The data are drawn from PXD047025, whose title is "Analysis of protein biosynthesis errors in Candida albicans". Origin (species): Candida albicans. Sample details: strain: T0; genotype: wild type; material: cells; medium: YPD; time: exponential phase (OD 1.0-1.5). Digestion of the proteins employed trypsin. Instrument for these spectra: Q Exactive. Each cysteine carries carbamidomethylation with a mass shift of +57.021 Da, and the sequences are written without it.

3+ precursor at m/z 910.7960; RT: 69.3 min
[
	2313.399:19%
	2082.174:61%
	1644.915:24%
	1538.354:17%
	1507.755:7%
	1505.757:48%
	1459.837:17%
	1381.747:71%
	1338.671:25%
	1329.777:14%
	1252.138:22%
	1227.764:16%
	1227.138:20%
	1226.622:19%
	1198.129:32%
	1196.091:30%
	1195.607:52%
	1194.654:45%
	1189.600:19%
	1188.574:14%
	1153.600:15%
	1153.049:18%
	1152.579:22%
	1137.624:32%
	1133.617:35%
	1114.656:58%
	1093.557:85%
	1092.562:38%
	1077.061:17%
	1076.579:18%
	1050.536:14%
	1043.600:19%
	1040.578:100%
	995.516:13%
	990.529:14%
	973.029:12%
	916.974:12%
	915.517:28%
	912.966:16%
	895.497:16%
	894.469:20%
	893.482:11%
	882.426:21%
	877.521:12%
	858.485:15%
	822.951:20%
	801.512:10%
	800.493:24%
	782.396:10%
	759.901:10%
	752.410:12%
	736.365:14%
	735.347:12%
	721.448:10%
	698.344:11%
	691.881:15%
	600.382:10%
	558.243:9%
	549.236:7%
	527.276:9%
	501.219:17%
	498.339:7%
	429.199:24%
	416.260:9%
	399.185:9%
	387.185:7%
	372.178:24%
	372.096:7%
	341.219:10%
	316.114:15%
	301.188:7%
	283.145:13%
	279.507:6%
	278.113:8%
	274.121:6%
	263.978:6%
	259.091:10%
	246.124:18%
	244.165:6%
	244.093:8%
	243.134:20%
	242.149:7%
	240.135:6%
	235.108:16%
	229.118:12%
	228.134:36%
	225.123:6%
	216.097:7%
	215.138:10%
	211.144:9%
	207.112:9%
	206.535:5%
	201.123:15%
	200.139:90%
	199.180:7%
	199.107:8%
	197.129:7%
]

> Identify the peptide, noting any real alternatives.
NIISDDENNAGQMTIAKDSLLALQR (99%)

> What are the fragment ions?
{"a2": 200.139, "b2": 228.134, "b3": 341.219, "y3": 416.260, "y5": 600.382, "y7": 800.493, "y15++": 822.951, "y16++": 858.485, "y8": 915.517, "y9": 1043.600, "y10": 1114.656, "y22++": 1195.607, "y11": 1227.764, "y23++": 1252.138, "y13": 1459.837, "y15": 1644.915}

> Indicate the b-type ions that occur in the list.
b2 and b3.

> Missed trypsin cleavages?
The chain stayed uncut after K17, which makes 1.

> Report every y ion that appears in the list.
y3, y5, y7, y8, y9, y10, y11, y13, y15, y16, y22 and y23.

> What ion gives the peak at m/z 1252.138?
The peak at m/z 1252.138 is y23++: the last 23 residues (ISDDENNAGQMTIAKDSLLALQR), charge 2+.